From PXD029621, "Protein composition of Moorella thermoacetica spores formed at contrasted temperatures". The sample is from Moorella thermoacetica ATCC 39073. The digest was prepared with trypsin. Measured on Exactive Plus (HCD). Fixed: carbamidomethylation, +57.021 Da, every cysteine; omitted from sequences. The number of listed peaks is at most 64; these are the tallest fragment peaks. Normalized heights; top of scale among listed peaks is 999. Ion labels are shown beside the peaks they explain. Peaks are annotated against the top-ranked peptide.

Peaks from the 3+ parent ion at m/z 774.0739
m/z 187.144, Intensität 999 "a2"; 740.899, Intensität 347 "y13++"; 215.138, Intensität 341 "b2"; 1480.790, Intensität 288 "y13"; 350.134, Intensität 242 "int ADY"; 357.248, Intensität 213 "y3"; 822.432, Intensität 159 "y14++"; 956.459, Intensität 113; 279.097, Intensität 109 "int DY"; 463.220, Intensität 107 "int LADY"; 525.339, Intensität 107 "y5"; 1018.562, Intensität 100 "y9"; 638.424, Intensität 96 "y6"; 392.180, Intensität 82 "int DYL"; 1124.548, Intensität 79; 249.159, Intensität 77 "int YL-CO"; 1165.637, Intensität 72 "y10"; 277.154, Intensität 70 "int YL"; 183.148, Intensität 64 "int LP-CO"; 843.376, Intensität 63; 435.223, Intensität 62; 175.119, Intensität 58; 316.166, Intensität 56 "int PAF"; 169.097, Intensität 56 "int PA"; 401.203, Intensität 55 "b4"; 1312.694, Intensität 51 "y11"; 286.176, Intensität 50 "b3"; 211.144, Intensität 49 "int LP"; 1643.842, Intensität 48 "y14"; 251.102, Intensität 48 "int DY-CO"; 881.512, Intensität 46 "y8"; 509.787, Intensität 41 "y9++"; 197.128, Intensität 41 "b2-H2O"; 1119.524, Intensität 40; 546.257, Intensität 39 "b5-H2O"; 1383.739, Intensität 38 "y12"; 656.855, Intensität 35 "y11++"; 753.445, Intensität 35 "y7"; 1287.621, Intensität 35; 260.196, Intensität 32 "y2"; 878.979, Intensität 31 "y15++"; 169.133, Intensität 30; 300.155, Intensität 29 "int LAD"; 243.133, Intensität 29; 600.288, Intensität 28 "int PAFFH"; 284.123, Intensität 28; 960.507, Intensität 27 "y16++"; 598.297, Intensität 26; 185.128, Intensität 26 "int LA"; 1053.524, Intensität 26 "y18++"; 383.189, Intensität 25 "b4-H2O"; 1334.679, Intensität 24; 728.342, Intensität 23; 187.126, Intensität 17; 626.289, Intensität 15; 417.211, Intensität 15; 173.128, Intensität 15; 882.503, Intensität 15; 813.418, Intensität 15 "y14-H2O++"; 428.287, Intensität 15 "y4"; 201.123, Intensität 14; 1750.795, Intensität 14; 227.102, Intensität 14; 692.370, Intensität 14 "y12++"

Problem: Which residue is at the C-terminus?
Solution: Lysine, K.

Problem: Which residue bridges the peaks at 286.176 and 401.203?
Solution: A residue mass of 115.027, that of aspartate (D), matches the observed gap of 115.027.

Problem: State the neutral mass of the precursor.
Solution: Taking the proton mass 1.00728 off the m/z and then multiplying by 3 gives 2319.200 Da.

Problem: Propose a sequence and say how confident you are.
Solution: TLADYLYPAFFHQDLPAPLK
Conf.: secure
Could also be: none

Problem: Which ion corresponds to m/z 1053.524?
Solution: At m/z 1053.524 the ion is y18++, which denotes the last 18 residues (ADYLYPAFFHQDLPAPLK), charge 2+.

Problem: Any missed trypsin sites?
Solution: No site was missed.

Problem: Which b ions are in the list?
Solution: b2, b3 and b4.

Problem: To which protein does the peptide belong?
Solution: Dissimilatory sulfite reductase beta subunit (Moth_1629, Q2RI08), residues 145 to 164.